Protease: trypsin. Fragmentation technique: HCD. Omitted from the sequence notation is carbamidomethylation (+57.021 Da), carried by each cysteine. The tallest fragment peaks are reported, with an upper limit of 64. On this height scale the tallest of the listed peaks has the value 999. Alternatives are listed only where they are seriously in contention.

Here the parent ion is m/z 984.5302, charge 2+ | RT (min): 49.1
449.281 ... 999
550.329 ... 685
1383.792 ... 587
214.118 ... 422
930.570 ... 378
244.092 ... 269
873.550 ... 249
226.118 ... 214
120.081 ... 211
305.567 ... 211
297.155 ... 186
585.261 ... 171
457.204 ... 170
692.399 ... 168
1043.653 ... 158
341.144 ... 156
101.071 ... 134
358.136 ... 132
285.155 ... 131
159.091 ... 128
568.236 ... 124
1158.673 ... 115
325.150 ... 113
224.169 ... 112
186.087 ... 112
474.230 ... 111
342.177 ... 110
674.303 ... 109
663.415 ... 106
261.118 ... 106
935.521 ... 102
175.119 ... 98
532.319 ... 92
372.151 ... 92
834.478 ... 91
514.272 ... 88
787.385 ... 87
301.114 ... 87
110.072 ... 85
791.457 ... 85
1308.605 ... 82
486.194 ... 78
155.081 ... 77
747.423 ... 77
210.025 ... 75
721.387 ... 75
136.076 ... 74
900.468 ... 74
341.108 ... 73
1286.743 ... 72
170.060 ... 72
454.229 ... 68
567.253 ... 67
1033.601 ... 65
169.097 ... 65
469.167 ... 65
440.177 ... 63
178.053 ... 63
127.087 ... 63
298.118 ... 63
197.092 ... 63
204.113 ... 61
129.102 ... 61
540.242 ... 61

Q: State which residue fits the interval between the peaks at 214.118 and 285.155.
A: With a residue mass of 71.037, alanine (A) matches the gap of 71.037.

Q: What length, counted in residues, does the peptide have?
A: Its length is 20 residues.

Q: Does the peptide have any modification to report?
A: Yes. Present: a heavy SILAC label on K20.

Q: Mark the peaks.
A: {"y2": 224.17, "y4": 449.28, "y5": 550.33, "y6": 663.42, "y8": 873.55, "y9": 930.57, "y10": 1043.65, "y11": 1158.67, "y13": 1286.74, "y14": 1383.79, "y14^2": 692.40, "b2": 214.12, "b3": 285.16, "b4": 342.18, "b5": 457.20, "b6": 585.26, "y5-H2O": 532.32, "y15-H2O^2": 747.42, "b2-NH3": 197.09, "b4-NH3": 325.15, "b5-NH3": 440.18, "b6-H2O": 567.25, "b6-NH3": 568.24, "internal-PG-CO": 127.09, "internal-PG": 155.08, "internal-NA": 186.09, "internal-QP": 226.12, "internal-DQ": 244.09, "internal-PQA": 297.16, "internal-GDQ": 301.11, "internal-DQP": 341.14, "internal-NAGD": 358.14, "internal-AGDQ": 372.15, "internal-PGADL": 454.23, "imm Q": 101.07}

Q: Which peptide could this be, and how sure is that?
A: VNAGDQPGADLGPLITPQAK(+6.02)
P(correct): 99%

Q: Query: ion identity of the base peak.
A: Assignment for m/z 449.281: y4, i.e. the last 4 residues (PQAK), charge 1+.

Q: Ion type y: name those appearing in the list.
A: y2, y4, y5, y6, y8, y9, y10, y11, y13 and y14.

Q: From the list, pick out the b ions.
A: b2, b3, b4, b5 and b6.